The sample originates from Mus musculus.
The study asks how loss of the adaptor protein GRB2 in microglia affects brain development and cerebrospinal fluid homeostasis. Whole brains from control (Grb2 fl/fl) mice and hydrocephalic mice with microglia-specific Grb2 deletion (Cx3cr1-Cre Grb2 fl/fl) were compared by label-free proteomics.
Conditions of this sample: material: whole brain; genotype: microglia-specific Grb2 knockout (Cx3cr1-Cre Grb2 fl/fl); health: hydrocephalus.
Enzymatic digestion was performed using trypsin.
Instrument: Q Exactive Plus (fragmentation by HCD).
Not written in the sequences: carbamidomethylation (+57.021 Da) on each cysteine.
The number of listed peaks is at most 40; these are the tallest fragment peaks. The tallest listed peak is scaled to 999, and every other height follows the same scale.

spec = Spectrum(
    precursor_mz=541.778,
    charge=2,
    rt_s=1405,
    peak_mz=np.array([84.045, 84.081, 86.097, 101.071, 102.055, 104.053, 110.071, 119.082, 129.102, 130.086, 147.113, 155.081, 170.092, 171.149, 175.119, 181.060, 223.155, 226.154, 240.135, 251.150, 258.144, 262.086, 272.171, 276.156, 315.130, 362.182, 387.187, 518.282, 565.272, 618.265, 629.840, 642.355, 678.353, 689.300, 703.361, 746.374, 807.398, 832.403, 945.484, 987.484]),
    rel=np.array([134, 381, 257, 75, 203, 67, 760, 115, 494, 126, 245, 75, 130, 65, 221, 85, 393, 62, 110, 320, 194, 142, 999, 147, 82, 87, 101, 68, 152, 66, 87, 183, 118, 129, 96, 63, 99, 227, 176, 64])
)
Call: HLEGQLEEK - almost certain
Elemental formula: C46H75N13O17; Monoisotopic mass: 1081.5404 Da; Cleavages seen: 7 of 8; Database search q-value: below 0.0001; Protein match: Liprin-alpha-2 (Ppfia2, Q8BSS9); Protein positions: 436-444; Taxon: Mus musculus; Order not shown by the fragments: G4-Q5
Peak annotations:
imm(E-18)	84.045
imm(K-17)	84.081
imm(L/I)	86.097
imm(Q)	101.071
imm(E)	102.055
imm(H)	110.071
y1-18	129.102
y1-17	130.086
y1	147.113
a2	223.155
b2	251.150
y2-18	258.144
y2	276.156
EGQ internal	315.130
b3-18	362.182
y3-18	387.187
y4	518.282
b5	565.272
b6	678.353
y6	703.361
b7	807.398
y7	832.403
y8	945.484